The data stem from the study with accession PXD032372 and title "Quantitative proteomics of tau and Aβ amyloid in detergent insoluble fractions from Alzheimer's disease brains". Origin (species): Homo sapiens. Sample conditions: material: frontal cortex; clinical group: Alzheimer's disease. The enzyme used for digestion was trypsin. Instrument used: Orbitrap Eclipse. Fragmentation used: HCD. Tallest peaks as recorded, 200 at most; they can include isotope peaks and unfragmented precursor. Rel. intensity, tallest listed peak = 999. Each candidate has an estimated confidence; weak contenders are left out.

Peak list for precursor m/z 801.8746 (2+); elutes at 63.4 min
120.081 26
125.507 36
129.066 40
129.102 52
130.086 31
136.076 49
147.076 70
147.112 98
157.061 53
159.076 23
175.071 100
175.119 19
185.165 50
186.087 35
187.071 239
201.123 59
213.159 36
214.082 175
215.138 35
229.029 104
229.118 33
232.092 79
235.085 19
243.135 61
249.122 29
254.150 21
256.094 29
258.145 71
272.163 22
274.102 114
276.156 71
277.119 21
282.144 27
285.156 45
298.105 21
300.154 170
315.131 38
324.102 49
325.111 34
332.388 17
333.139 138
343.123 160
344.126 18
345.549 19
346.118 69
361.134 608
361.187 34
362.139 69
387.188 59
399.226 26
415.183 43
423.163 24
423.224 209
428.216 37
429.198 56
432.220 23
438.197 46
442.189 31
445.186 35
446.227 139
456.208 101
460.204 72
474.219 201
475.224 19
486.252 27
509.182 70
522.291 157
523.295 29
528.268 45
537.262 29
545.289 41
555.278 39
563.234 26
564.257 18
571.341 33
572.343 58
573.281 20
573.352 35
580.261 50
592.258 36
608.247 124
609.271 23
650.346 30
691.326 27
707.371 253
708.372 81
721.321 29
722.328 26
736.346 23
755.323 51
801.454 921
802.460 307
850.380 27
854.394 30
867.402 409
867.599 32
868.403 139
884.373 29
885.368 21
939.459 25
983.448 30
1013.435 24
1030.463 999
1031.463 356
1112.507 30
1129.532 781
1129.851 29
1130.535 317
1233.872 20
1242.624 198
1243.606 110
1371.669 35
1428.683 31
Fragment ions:
mz,ion
147.112,y1 +K
276.156,y2 +E
423.224,y3 +F
522.291,y4 +V
650.346,y5 +Q
707.371,y6 +G
867.402,y7 +C[Carbamidomethyl]
1030.463,y8 +Y
1129.532,y9 +V
1242.624,y10 +I
1371.669,y11 +E
1428.683,y12 +G
175.071,b2 +SS
232.092,b3 +G
361.134,b4 +E
474.219,b5 +I
573.281,b6 +V
736.346,b7 +Y
129.102,y1-H2O
130.086,y1-NH3
258.145,y2-H2O
850.380,y7-NH3
1013.435,y8-NH3
1112.507,y9-NH3
157.061,b2-H2O
214.082,b3-H2O
343.123,b4-H2O
456.208,b5-H2O
555.278,b6-H2O
147.076,a2
333.139,a4
446.227,a5
545.289,a6
159.076,int GE-CO
185.165,int IV-CO
186.087,int GQ
187.071,int GE
213.159,int IV
215.138,int EI-CO
243.135,int EI
249.122,int FE-CO
256.094,int SGE-H2O
274.102,int SGE
277.119,int FE
282.144,int GEI-H2O
285.156,int GQV
300.154,int GEI
324.102,int YC[Carbamidomethyl]
346.118,int C[Carbamidomethyl]GQ
387.188,int SGEI
399.226,int GEIV
445.186,int C[Carbamidomethyl]GQV
509.182,int YC[Carbamidomethyl]GQ
120.081,Imm-F
136.076,Imm-Y
344.126,b4-H2O M+1
362.139,b4 M+1
475.224,b5 M+1
523.295,y4 M+1
708.372,y6 M+1
868.403,y7 M+1
1031.463,y8 M+1
1130.535,y9 M+1
Proposed peptide: SSGEIVYC[Carbamidomethyl]GQVFEK (0.99)
PTMs: carbamidomethylation on C8; Monoisotopic mass: 1601.7396 Da; Precursor error: -3.1 ppm; Intensity explained: 72%; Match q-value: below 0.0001; Precursor neutral mass: 1601.735 Da